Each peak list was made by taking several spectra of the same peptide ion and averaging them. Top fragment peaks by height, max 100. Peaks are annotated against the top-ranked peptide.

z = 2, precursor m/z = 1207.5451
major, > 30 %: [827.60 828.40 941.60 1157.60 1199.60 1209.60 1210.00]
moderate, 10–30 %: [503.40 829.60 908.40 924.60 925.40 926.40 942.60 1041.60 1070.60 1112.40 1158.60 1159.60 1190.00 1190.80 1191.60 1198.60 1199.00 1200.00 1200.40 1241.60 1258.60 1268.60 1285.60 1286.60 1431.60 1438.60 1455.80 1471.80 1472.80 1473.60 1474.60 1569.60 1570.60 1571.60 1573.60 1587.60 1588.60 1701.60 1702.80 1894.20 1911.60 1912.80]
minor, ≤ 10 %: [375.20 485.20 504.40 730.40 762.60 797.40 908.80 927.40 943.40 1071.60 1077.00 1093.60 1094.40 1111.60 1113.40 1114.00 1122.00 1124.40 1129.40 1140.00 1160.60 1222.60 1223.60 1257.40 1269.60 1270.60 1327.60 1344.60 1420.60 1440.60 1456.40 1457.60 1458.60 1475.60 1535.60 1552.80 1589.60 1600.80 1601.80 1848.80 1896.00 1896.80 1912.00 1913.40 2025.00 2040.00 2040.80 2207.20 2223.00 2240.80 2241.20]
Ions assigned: {"y3": 375.20, "y4": 503.40, "y6": 730.40, "y7": 827.60, "y8": 941.60, "y9": 1070.60, "y10": 1157.60, "y11": 1285.60, "y12": 1471.80, "y13": 1600.80, "y15": 1848.80, "y18²⁺": 1122.00, "b8": 943.40, "b9": 1129.40, "b10": 1257.40, "b11": 1344.60, "b12": 1473.60, "b13": 1587.60, "b17": 2040.00, "y8-NH3": 924.60, "y11-NH3": 1268.60, "b7-NH3": 797.40, "b8-H2O": 925.40, "b8-NH3": 926.40, "b9-H2O": 1111.60, "b9-NH3": 1112.40, "b11-NH3": 1327.60, "b13-H2O": 1569.60, "b13-NH3": 1570.60, "b19-NH3": 2223.00, "parent-H2O²⁺": 1198.60, "y4 M+1": 504.40, "y7 M+1": 828.40, "b8-NH3 M+1": 927.40, "y8 M+1": 942.60, "y9 M+1": 1071.60, "b9-NH3 M+1": 1113.40, "y10 M+1": 1158.60, "y11-NH3 M+1": 1269.60, "y11 M+1": 1286.60, "y12 M+1": 1472.80, "b12 M+1": 1474.60, "b13 M+1": 1588.60, "y13 M+1": 1601.80, "b17 M+1": 2040.80}
Leading candidate: GNYC[Carbamidomethyl]AFTEWQSENPNIQSIR
Chance of being right: 99%
Chemical formula: C104H152N30O35S | Calculated monoisotopic mass: 2413.0757 Da | Matched intensity: 53% | Bonds covered: 12 of 19

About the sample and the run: The sample is from Danio rerio. Ions fragmented via CID. Fragment m/z values are accurate only to about 0.5.